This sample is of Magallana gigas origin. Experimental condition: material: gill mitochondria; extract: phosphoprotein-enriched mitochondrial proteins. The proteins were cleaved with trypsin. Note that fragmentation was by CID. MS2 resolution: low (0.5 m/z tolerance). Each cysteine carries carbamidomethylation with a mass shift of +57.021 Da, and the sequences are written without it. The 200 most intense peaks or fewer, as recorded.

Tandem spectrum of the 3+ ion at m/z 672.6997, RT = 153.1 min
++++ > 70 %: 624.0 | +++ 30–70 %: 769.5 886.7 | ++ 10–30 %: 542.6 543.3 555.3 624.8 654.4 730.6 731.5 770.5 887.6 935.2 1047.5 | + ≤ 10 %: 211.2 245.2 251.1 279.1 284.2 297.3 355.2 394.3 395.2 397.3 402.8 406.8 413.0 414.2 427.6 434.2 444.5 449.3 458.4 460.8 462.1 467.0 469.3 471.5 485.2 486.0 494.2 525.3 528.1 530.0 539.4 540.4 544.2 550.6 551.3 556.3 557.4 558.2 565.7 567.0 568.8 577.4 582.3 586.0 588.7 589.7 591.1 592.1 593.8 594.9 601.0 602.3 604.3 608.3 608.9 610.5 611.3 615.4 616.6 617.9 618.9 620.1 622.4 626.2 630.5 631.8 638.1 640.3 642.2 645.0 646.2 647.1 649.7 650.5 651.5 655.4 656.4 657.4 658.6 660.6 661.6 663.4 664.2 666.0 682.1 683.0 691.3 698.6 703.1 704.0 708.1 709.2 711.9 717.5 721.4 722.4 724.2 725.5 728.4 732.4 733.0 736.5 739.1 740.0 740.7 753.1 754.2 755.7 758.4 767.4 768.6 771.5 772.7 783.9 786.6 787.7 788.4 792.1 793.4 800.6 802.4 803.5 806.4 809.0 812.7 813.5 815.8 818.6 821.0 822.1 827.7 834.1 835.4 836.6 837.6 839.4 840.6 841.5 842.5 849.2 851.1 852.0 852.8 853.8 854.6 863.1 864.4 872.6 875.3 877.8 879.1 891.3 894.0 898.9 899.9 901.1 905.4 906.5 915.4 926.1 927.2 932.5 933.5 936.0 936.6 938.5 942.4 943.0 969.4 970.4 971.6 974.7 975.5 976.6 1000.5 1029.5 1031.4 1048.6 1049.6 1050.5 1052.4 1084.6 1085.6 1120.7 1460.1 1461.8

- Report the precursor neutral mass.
  Applying (m/z − 1.00728) × 3 yields 2015.077 Da.

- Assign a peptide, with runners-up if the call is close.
    FPAKLPWEDYDVPLVVK (99%)

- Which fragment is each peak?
  m/z 245.2: b2
m/z 458.4: y4
m/z 467.0: y8^2
m/z 485.2: b8^2
m/z 542.6: b9^2
m/z 555.3: y5
m/z 556.3: y5 13C
m/z 624.0: y16^3 or b10^2
m/z 654.4: b6 or y6
m/z 730.6: y12^2
m/z 731.5: b12^2
m/z 769.5: y7
m/z 770.5: y7 13C
m/z 851.1: y14^2
m/z 886.7: y15^2
m/z 932.5: y8
m/z 935.2: y16^2
m/z 969.4: b8
m/z 970.4: b8 13C
m/z 1047.5: y9
m/z 1048.6: y9 13C
m/z 1084.6: b9
m/z 1085.6: b9 13C